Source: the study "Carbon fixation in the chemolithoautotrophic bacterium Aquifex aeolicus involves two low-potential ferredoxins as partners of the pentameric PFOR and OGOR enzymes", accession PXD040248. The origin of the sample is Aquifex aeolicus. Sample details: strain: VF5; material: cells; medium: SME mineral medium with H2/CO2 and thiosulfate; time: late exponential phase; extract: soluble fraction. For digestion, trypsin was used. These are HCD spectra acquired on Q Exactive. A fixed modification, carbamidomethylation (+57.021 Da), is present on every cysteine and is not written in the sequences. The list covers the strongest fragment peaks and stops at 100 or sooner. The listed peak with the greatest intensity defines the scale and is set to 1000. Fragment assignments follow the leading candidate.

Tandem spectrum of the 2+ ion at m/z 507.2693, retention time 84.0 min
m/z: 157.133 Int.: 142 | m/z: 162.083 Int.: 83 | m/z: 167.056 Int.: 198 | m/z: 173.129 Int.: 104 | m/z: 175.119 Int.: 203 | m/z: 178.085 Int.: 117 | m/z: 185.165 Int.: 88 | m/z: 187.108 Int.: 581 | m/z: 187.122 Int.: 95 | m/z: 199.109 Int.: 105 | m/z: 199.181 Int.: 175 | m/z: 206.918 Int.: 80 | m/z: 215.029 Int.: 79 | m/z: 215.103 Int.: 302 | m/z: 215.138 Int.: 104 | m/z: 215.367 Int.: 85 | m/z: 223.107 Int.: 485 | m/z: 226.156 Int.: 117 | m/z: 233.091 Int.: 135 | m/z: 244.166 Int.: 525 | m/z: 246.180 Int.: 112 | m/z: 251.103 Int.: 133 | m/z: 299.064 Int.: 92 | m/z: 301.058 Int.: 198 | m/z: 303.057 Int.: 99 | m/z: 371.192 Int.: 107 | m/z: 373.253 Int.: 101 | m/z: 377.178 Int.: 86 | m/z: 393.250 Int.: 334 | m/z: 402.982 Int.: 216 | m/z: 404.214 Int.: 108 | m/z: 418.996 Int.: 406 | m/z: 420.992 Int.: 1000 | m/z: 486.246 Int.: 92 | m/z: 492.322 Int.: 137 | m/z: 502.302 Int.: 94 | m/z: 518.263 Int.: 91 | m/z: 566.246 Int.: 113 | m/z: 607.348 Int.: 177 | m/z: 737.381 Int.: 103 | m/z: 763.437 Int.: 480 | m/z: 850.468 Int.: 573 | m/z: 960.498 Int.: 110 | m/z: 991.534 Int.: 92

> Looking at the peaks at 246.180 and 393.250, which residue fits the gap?
The step is 147.070; phenylalanine (F) has residue mass 147.068 and matches it.

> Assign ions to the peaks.
223.107 = a2 | 233.091 = b2-H2O | 246.180 = y2 | 251.103 = b2 | 371.192 = internal-GVDV | 393.250 = y3 | 492.322 = y4 | 607.348 = y5 | 763.437 = y7 | 850.468 = y8

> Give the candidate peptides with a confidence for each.
YSGVDVFVK
Confidence: 0.99

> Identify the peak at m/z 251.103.
That peak, m/z 251.103, is b2: the first 2 residues (YS), charge 1+.